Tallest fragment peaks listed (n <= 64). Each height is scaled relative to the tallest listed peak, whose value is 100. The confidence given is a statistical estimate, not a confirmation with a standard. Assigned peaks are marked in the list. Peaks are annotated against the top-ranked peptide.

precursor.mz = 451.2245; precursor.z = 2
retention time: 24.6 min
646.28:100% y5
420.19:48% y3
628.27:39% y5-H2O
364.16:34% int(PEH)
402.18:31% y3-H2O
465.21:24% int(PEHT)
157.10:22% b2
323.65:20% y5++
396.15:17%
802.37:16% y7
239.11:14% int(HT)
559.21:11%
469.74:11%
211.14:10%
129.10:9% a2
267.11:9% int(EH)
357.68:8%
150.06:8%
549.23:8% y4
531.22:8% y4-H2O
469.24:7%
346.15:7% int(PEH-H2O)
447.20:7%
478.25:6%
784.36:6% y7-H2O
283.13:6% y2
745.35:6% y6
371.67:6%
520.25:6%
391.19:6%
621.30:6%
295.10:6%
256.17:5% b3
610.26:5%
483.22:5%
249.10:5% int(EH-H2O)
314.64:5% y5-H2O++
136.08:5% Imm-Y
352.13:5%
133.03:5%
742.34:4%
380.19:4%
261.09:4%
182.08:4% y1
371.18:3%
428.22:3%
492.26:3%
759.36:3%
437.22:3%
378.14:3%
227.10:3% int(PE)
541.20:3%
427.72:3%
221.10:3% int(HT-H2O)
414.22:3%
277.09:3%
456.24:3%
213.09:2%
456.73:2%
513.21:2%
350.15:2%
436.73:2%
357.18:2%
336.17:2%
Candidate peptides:
1. VGVPEHTY | 99%
Modified residues: none; Mass error: +0.3 ppm; Matched intensity: 69%; Cleavages seen: 7 of 7; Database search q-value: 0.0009; From protein: Thy-1 membrane glycoprotein (THY1, P04216); Position in protein: 67-74; Taxon: Homo sapiens; Order not shown by the fragments: none

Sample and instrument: The sample was sourced from Homo sapiens. Protein cleavage by chymotrypsin. Instrument: Orbitrap Eclipse (fragmentation by HCD).